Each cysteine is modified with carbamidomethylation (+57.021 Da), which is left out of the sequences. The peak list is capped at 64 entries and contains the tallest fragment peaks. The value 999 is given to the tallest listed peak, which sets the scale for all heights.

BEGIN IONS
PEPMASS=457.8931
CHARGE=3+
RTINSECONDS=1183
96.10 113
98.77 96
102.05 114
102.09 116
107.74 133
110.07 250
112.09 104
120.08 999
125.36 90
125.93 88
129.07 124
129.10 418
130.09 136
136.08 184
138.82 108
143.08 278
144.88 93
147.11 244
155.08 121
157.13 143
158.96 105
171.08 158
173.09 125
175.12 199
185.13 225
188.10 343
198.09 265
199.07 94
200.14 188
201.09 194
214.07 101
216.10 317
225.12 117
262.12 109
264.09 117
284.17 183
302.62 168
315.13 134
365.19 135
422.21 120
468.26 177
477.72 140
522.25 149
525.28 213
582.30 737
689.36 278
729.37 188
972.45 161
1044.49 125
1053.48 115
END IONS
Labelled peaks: 147.11: y1 +K, 284.17: y2 +H, 468.26: y4 +PS, 525.28: y5 +G, 582.30: y6 +G, 729.37: y7 +F, 365.19: y7 2+, 422.21: y8 2+ +N, 972.45: y9 +E, 522.25: y10 2+ +A, 216.10: b2 +NT, 129.10: y1-H2O, 130.09: y1-NH3, 477.72: y9-H2O 2+, 198.09: b2-H2O, 199.07: b2-NH3, 188.10: a2, 155.08: internal GP, 157.13: internal IA-CO, 173.09: internal AE-CO, 185.13: internal IA, 201.09: internal AE, 262.12: internal NF, 102.05: imm. E, 110.07: imm. H, 120.08: imm. F
What it could be: {"NTIAENFGGPSHK": 0.99}
Modified residues: none; Theoretical neutral mass: 1370.6579 Da; Intensity explained: 65%; Backbone bonds with an ion: 10 of 12; Order taken from the database: N1-T2, P10-S11

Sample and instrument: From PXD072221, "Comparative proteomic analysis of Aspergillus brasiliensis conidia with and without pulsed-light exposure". Source species: Aspergillus brasiliensis CBS 101740. Experimental condition: strain: CBS 101740; material: conidia; treatment: untreated control; dose: 0 J/cm2. Enzyme used for proteolysis: trypsin. Recorded on Q Exactive HF.